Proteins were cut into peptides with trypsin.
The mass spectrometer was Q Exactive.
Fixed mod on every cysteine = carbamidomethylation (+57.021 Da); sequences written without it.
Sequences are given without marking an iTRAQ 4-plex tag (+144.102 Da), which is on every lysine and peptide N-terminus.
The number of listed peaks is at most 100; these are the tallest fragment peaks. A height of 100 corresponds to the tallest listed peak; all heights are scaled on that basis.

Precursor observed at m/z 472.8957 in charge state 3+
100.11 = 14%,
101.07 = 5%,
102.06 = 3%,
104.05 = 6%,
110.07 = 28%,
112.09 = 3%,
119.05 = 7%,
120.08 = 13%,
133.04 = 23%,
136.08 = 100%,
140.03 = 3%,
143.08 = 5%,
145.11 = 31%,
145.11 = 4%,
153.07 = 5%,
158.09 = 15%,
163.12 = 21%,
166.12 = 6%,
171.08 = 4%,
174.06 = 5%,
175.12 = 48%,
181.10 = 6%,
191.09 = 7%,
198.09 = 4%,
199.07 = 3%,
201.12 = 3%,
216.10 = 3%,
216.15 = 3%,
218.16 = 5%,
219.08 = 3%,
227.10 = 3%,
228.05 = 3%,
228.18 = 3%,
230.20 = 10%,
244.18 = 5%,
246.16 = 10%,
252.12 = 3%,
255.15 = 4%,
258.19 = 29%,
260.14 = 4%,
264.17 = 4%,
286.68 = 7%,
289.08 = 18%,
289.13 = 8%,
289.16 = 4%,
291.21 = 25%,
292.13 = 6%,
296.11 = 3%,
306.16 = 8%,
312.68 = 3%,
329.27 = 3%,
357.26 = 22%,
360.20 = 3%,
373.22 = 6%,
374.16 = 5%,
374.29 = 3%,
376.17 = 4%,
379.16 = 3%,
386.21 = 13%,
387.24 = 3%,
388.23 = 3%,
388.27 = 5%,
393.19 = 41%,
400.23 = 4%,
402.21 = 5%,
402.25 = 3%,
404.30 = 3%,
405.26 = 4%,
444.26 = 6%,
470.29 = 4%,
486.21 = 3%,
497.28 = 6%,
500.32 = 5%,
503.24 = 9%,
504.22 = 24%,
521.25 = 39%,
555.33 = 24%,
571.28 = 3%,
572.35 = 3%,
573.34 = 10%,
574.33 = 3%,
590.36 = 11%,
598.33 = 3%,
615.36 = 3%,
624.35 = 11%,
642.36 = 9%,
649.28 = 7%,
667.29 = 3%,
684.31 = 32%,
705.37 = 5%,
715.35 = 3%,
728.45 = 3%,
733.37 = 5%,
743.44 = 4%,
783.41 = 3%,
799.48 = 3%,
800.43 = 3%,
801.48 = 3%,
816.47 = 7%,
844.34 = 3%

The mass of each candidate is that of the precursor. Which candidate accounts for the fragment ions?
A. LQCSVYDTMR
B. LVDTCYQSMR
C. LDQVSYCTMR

Select B (LVDTCYQSMR).

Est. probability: 99%
Ions assigned: 136.08 [Y immonium], 175.12 [y1], 393.19 [y3], 521.25 [y4], 684.31 [y5], 145.11 [whole tag], 258.19 [b1], 504.22 [y4-17], 555.33 [b4-18], 133.04 [C(cam) immonium], 357.26 [b2], 158.09 [y1-17], 573.34 [b4], 230.20 [a1], 503.24 [y4-18], 306.16 [y2], 289.13 [y2-17], 191.09 [int. SM-28], 292.13 [int. YQ], 104.05 [M immonium], 733.37 [b5], 705.37 [a5], 101.07 [Q immonium], 376.17 [y3-17], 198.09 [int. QS-18], 219.08 [int. SM], 329.27 [a2], 252.12 [y4-18^2], 667.29 [y5-17], 112.09 [R-17 immonium], 715.35 [b5-18], 216.10 [int. QS], 844.34 [y6], 379.16 [int. YQS]